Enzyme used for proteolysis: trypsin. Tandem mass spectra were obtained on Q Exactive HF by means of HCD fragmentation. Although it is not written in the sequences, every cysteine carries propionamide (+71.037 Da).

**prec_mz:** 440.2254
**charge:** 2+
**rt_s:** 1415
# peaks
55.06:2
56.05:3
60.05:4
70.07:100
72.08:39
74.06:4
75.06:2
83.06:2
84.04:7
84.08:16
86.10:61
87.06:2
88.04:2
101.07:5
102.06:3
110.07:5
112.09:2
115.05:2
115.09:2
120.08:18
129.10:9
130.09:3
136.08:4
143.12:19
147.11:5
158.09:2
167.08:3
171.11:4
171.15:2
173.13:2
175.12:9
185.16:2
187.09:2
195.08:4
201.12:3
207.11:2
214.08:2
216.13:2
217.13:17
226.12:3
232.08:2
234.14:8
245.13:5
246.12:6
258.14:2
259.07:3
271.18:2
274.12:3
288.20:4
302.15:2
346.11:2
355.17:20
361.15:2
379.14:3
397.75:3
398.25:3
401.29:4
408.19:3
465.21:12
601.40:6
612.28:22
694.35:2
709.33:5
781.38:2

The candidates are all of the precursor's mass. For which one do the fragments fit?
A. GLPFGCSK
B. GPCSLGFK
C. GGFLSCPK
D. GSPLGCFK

A

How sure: 99%
Interpreted peaks: S immonium (60.05) | P immonium (70.07) | K-NH3 immonium (84.08) | L/I immonium (86.10) | F immonium (120.08) | y1-H2O (129.10) | y1-NH3 (130.09) | a2 (143.12) | y1 (147.11) | b2 (171.11) | y2-H2O (216.13) | PF-CO internal (217.13) | GC internal (232.08) | y2 (234.14) | PF internal (245.13) | PFG internal (302.15) | y6 2+ (355.17) | FGC internal (379.14) | y3 (408.19) | y4 (465.21) | y5 (612.28) | y6 (709.33)